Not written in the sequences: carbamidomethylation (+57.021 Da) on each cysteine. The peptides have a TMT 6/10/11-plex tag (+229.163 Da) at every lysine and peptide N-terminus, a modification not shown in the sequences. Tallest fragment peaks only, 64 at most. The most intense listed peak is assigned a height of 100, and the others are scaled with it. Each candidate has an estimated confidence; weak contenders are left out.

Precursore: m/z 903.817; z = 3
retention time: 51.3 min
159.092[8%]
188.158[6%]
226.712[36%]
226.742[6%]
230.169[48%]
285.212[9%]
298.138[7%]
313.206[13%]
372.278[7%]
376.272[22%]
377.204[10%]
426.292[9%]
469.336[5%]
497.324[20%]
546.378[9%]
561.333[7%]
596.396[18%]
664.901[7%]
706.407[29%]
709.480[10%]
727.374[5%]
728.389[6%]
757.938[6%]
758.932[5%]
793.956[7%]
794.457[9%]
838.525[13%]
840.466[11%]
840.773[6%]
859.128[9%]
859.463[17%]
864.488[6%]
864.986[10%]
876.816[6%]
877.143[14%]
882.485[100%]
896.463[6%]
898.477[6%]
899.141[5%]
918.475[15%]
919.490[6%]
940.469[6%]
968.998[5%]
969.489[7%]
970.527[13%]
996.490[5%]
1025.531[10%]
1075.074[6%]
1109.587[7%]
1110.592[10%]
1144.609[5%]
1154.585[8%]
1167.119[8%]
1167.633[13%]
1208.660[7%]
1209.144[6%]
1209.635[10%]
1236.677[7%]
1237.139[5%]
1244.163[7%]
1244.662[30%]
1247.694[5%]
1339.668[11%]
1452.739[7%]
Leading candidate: M(ox)LAVLEQNILWVNPDCGLK plus a sodium ion in place of a proton (+21.982 Da), site not determined (confidence 0.90)
Fragment assignments: y1 = 376.27, y3 = 546.38, y4 = 706.41, y6 = 940.47, y9 = 1339.67, y10 = 1452.74, y12++ = 840.47, y14++ = 969.00, y15++ = 1025.53, y16++ = 1075.07, y17++ = 1110.59, y18++ = 1167.12, b1 = 377.20, b3 = 561.33, b8 = 1144.61, b2-CH4SO = 426.29, b3-CH4SO = 497.32, b4-CH4SO = 596.40, b5-CH4SO = 709.48, b6-CH4SO = 838.53, precursor-CH4SO+++ = 882.49, immonium W = 159.09, cleaved tag = 230.17, y14++ 13C = 969.49, y18++ 13C = 1167.63

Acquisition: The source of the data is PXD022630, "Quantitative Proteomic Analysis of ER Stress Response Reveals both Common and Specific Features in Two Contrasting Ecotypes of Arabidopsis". This one is from Arabidopsis thaliana. Recorded for this sample: material: whole seedlings. The protease used was trypsin. Setup: Q Exactive, HCD.